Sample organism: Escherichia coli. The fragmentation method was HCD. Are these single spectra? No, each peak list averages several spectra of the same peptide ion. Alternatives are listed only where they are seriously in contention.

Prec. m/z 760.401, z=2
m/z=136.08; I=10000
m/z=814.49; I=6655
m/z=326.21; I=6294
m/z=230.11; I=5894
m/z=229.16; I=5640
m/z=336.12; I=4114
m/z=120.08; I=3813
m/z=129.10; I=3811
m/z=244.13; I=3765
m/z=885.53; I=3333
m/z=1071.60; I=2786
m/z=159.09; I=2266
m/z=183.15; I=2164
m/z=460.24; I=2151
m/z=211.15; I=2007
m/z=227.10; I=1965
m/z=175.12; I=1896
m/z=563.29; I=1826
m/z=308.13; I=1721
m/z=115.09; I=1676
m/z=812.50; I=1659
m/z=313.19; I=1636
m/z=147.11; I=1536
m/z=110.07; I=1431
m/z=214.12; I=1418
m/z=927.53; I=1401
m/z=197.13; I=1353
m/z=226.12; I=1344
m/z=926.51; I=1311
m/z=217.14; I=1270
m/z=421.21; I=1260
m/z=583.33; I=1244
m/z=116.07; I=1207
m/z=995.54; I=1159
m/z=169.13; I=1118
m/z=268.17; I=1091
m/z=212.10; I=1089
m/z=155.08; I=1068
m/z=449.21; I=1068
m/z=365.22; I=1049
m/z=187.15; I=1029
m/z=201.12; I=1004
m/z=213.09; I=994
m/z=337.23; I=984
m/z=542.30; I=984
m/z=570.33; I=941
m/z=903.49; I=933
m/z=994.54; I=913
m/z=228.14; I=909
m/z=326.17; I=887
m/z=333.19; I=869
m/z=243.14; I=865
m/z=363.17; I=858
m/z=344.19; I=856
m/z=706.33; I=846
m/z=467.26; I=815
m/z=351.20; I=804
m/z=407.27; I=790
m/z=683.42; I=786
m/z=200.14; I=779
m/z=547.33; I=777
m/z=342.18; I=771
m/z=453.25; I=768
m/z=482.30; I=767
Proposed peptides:
1. DGYLWAPGLTLWK - 99%
Elemental formula: C75H106N16O18; Calculated mass: 1518.7871 Da; Backbone bonds with an ion: 7 of 12; Order not shown by the fragments: D1-Y3, P7-L9, T10-L11
Fragment ions:
ion	m/z
y1 +K	147.11
y2 +W	333.19
y4 +TL	547.33
y7 +PGL	814.49
y8 +A	885.53
y9 +W	1071.60
b3 +DGY	336.12
b4 +L	449.21
b6 +WA	706.33
y1-H2O	129.10
a3	308.13
a4	421.21
internal APG	226.12
internal PGL	268.17
internal PGLTL	482.30
Y immonium	136.08
W immonium	159.09